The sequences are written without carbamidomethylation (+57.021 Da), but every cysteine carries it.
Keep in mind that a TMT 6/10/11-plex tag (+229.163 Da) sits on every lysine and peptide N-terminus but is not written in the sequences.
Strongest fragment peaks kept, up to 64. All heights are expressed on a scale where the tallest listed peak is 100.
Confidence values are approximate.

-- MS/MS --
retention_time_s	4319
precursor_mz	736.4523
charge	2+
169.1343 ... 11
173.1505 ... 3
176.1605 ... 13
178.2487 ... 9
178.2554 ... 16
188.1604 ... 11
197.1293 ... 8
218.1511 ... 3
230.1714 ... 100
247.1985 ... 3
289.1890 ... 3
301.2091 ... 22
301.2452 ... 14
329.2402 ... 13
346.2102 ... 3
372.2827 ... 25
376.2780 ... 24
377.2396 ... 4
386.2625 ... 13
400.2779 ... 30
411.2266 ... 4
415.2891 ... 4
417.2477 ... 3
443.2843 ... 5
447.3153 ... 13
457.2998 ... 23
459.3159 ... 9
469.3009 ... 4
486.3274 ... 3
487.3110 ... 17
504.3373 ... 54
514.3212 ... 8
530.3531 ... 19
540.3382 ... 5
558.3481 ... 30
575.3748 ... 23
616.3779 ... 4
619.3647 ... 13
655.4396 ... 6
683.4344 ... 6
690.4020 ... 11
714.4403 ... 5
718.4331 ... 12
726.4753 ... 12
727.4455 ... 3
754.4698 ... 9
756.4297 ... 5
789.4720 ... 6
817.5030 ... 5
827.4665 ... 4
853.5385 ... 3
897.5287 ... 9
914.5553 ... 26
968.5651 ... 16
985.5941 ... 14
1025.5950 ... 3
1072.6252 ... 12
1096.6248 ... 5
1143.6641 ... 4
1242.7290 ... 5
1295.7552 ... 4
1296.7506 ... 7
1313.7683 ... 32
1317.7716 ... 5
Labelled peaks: 447.3153 [y2 +KA] | 575.3748 [y4 +GA] | 690.4020 [y5 +D] | 789.4720 [y6 +V] | 985.5941 [y8 +PV] | 1143.6641 [y10 +GT] | 329.2402 [b1 +V] | 386.2625 [b2 +G] | 487.3110 [b3 +T] | 683.4344 [b5 +PV] | 897.5287 [b7 +VD] | 1025.5950 [b9 +GA] | 558.3481 [y4-NH3] | 968.5651 [y8-NH3] | 469.3009 [b3-H2O] | 301.2452 [a1] | 459.3159 [a3] | 655.4396 [a5] | 727.4455 [parent-H2O(2+)] | 411.2266 [int PVVD] | 486.3274 [int GAK] | 230.1714 [whole tag]
ID: VGTPVVDGAKA
Assignment confidence: confident
Matched intensity: 40%
Cleavage: one end was not made by the enzyme

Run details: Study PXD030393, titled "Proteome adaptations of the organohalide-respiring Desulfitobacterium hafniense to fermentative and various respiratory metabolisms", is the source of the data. Sample: Desulfitobacterium hafniense DCB-2. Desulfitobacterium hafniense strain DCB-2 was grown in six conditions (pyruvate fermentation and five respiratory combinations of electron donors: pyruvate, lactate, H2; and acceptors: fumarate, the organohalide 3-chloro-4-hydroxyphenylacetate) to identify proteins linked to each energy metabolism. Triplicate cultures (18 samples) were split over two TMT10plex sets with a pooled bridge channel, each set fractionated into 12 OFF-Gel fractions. The protein sample was treated with trypsin for digestion. Fragmentation by HCD; spectra measured on Orbitrap Fusion Lumos.